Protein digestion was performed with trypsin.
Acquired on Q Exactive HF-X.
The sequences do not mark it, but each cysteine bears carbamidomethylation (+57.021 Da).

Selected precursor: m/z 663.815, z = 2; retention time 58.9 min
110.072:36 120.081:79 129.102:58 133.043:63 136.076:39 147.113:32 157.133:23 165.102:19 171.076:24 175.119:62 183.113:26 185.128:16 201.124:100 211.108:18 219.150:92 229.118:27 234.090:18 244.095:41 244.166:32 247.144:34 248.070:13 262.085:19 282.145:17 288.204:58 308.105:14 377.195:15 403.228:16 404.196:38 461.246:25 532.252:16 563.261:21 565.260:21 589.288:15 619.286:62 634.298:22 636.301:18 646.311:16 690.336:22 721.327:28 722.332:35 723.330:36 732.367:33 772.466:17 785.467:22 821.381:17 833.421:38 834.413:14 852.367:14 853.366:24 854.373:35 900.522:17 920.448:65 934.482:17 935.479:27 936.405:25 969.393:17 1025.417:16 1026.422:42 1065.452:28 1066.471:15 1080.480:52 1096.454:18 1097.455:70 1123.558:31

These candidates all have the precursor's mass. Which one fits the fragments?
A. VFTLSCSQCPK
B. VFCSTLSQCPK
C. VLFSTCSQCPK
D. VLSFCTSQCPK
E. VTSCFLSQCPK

VFCSTLSQCPK, candidate B.

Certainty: 99%
Identified fragments:
F immonium: 120.081
y1-H2O: 129.102
C(cam) immonium: 133.043
y1: 147.113
a2: 219.150
y2: 244.166
b2: 247.144
y3: 404.196
y4: 532.252
y5: 619.286
b6-H2O: 690.336
y6: 732.367
y7: 833.421
y8: 920.448
b9-H2O: 1065.452
y9: 1080.480